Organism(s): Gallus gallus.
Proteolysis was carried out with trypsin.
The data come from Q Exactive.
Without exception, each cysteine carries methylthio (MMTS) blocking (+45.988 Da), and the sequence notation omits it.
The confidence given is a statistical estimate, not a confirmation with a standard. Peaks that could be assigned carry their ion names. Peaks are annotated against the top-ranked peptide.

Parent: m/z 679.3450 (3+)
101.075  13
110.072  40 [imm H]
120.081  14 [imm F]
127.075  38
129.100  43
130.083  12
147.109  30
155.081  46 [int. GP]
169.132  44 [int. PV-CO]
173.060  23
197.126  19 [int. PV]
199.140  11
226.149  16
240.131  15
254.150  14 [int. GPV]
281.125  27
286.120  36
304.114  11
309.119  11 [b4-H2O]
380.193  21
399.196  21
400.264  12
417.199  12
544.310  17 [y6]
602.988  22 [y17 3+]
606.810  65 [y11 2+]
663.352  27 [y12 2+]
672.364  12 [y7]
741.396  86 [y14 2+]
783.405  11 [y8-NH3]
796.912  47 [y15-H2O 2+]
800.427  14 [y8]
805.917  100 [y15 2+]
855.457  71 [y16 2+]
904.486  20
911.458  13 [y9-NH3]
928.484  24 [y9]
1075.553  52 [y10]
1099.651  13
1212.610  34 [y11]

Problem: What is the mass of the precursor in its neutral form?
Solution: Using (m/z − 1.00728) × 3, the mass is 2035.013 Da.

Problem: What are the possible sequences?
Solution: GDGPVEGVIHFQQQGSGPVK 99%